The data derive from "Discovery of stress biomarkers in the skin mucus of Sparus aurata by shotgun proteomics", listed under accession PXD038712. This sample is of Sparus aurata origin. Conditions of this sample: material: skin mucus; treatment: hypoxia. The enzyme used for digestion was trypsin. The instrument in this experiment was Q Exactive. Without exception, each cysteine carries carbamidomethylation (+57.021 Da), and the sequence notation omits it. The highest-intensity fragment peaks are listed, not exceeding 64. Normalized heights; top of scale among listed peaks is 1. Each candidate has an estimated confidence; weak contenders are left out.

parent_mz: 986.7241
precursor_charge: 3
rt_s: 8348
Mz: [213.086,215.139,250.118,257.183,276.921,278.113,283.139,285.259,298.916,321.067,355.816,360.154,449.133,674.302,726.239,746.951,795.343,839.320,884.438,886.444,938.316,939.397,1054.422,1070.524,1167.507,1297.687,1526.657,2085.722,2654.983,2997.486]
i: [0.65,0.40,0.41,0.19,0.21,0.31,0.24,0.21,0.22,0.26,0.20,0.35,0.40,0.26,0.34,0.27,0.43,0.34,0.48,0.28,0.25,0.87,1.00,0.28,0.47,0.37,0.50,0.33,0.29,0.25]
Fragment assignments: y6 (795.343); y8 (939.397); y9 (1054.422); y10 (1167.507); y13 (1526.657); b2 (278.113); b6 (726.239); b7 (839.320); a2 (250.118); int(PD) (213.086); int(CC) (321.067); int(PDF) (360.154); int(SDMD) (449.133)
Proposed peptide: NYSDMDICCLCPDFLDGSSSCQWK
ID confidence: probable
Mods: only the fixed ones; Theoretical neutral mass: 2957.1435 Da; Precursor mass error: +2.4 ppm; Explained intensity: 57%; Bond coverage: 8 of 23; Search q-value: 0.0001; Protein: Calpain-1 catalytic subunit-like (LOC115565931, A0A671WT99); Organism: Sparus aurata; Measured neutral mass: 2957.150 Da; Order not fixed by the main ion series: N1-Y2, S3-D6, C8-C11, P12-F14, G17-S18, S19-K24